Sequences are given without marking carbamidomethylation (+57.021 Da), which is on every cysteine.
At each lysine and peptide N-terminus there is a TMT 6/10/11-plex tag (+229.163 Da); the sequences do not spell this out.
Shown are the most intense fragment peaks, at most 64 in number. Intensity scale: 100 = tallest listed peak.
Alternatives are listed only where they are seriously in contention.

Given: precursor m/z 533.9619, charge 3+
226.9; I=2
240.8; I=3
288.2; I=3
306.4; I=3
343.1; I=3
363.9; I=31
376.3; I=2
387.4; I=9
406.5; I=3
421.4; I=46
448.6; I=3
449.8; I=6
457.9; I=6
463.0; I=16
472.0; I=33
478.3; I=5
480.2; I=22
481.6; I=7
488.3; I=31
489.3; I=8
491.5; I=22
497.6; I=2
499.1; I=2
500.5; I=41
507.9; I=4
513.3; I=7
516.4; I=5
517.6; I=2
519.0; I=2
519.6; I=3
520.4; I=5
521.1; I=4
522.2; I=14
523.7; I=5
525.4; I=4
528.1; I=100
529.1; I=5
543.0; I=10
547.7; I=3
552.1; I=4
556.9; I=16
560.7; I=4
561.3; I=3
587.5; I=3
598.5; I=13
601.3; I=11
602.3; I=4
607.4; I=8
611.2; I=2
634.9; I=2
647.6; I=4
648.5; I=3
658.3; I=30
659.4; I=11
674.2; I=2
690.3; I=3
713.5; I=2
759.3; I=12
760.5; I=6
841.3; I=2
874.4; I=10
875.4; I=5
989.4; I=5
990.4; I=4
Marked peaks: y2 = 288.2, y3 = 387.4, y4 = 488.3, y5 = 601.3, y6 = 658.3, y7 = 759.3, y8 = 874.4, y9 = 989.4, y10++ = 560.7, b1 = 343.1, b2 = 480.2, b3 = 611.2, b4++ = 363.9, b5 = 841.3, b5++ = 421.4, b6++ = 472.0, b7++ = 500.5, b8++ = 556.9, b9++ = 607.4, b11++ = 713.5, b7-H2O++ = 491.5, b9-H2O++ = 598.5, precursor-H2O+++ = 528.1, y4 13C = 489.3, y5 13C = 602.3, y6 13C = 659.4, y7 13C = 760.5, y8 13C = 875.4, y9 13C = 990.4
Possible identities:
* IHMDDTGLTVLR	near certain, 99%
Molecular formula: C66[13C]4H119N18[15N]O21S
Theoretical neutral mass: 1598.8653 Da
Explained intensity: 76%
Protein's organism: Mus musculus

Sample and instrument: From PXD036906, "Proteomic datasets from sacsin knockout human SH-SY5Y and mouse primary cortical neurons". The sample analysed here came from Mus musculus. For digestion, trypsin was used. Fragment ions were generated by CID. Fragment tolerance: 0.5 m/z.